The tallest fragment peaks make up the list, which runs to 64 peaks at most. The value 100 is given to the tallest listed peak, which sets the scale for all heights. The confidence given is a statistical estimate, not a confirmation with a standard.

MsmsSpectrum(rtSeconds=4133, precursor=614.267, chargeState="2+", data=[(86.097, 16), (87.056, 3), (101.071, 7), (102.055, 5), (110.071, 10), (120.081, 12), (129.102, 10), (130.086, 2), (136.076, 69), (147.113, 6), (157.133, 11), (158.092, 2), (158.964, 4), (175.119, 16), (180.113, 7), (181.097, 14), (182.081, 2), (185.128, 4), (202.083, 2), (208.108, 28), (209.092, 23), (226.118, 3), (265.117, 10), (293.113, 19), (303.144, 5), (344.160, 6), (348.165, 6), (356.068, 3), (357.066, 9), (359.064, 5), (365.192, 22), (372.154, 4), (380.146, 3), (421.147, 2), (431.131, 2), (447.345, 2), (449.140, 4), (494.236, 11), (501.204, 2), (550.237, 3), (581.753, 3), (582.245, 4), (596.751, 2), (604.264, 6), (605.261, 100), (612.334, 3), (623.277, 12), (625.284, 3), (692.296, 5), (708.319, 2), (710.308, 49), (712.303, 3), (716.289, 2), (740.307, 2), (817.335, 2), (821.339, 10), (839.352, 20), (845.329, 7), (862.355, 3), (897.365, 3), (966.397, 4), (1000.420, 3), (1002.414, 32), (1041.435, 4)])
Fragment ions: 175.119 y1 +R; 365.192 y2 +W[Trp->Kynurenin]; 494.236 y3 +E; 623.277 y4 +E; 710.308 y5 +S; 839.352 y6 +E; 1002.414 y7 +Y; 550.237 y8 2+ +P; 226.118 b2 +QP; 605.261 b5 +YES; 158.092 y1-NH3; 348.165 y2-NH3; 692.296 y5-H2O; 821.339 y6-H2O; 208.108 b2-H2O; 209.092 b2-NH3; 372.154 b3-NH3; 716.289 b6-H2O; 845.329 b7-H2O; 101.071 a1; 265.117 int YE-CO; 293.113 int YE; 380.146 int YES; 102.055 immonium E; 136.076 immonium Y
Sequence: QPYESEEW[Trp->Kynurenin]R - 90%
Modified residues: oxidation to kynurenine on W8; Elemental formula: C53H74N14O20; Calculated mass: 1226.5204 Da; Backbone bonds with an ion: 8 of 8; Precursor neutral mass: 1226.519 Da; Order not fixed by the main ion series: none

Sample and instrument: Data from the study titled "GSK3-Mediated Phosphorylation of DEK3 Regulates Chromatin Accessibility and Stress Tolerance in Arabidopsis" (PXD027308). In terms of species, the sample is from Arabidopsis thaliana. Conditions of this sample: material: seedling nuclei; time: 10 days old; genotype: DEK3-GFP wild type; treatment: GFP immunoprecipitation; extract: anti-GFP pull-down of cross-linked nuclear extract. The digest was prepared with trypsin. For these measurements the instrument was Q Exactive and fragmentation was done by HCD.